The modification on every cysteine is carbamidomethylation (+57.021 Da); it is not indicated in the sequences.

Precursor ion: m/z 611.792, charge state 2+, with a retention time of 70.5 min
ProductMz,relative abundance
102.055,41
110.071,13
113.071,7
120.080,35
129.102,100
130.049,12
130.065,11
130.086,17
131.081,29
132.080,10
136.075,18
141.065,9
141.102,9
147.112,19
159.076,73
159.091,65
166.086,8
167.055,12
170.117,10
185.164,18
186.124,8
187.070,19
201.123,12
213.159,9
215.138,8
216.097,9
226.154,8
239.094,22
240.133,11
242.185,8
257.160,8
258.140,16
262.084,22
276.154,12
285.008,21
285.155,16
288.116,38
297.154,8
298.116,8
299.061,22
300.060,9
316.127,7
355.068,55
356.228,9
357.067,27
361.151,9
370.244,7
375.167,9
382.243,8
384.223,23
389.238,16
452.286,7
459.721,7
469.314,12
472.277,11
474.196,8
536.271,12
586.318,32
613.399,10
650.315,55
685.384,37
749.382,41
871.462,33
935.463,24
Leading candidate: TGEWVNM[Oxidation]IEK (confident, 99%)
Modifications: oxidation on M7 | Molecular formula: C53H83N13O18S | Explained intensity: 55% | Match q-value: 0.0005 | From protein: Chaperonin GroEL (groEL, P28598) | Position in protein: 479-488 | Observed mass: 1221.569 Da | Cleavage: one end was not made by the enzyme
Annotation: 102.06 immonium E | 129.10 y1-H2O | 130.09 y1-NH3 | 131.08 a2 | 141.07 b2-H2O | 147.11 y1 | 159.08 b2 | 159.09 immonium W | 276.15 y2 | 288.12 b3 | 361.15 int VNM[Oxidation] | 375.17 int NM[Oxidation]I | 389.24 y3 | 459.72 y7-NH3 2+ | 472.28 y4-CH4SO | 474.20 b4 | 536.27 y4 | 586.32 y5-CH4SO | 650.32 y5 | 685.38 y6-CH4SO | 749.38 y6 | 871.46 y7-CH4SO | 935.46 y7

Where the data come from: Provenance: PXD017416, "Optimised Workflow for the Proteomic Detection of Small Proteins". The sample was taken from Bacillus subtilis subsp. subtilis str. 168. Experimental condition: strain: 168 trp+; material: cells (intracellular proteins); extract: Lys-C digest; method: Q Exactive, HCD. The technique used to fragment the peptides was HCD.